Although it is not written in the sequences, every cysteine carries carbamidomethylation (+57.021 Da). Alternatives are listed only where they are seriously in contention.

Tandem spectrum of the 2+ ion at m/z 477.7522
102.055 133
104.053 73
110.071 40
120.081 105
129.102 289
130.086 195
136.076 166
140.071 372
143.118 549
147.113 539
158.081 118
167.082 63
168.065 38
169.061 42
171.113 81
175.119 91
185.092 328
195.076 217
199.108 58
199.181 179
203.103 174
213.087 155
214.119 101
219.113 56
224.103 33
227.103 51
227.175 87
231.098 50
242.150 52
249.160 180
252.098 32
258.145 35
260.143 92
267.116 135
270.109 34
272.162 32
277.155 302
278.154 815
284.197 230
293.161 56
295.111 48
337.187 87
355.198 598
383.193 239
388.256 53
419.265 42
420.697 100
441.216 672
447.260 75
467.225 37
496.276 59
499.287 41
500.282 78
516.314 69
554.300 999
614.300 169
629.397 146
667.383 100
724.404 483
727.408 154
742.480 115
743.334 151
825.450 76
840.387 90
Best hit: ETGILYMK
Certainty: 0.99
Mods: none
Molecular formula: C43H71N9O13S
Theoretical neutral mass: 953.4892 Da
Backbone bonds with an ion: 7 of 7
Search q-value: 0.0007
Order not shown by the fragments: none
Identified fragments: 102.055 (a1) | 104.053 (immonium M) | 129.102 (y1-H2O) | 130.086 (y1-NH3) | 136.076 (immonium Y) | 143.118 (int. GI-CO) | 147.113 (y1) | 171.113 (int. GI) | 199.181 (int. IL-CO) | 203.103 (a2) | 213.087 (b2-H2O) | 227.175 (int. IL) | 231.098 (b2) | 249.160 (int. LY-CO) | 260.143 (y2-H2O) | 267.116 (int. YM-CO) | 270.109 (b3-H2O) | 272.162 (int. TGI) | 277.155 (int. LY) | 278.154 (y2) | 284.197 (int. GIL) | 295.111 (int. YM) | 383.193 (b4-H2O) | 441.216 (y3) | 447.260 (int. GILY) | 496.276 (b5-H2O) | 554.300 (y4) | 667.383 (y5) | 724.404 (y6) | 825.450 (y7)

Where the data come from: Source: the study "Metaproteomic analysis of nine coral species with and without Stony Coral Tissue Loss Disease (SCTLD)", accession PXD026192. Sample conditions: organism: Dichocoenia stokesii; material: coral nubbin (tissue with skeleton). Proteolytic enzyme: trypsin. MS/MS acquired on Orbitrap Fusion Lumos.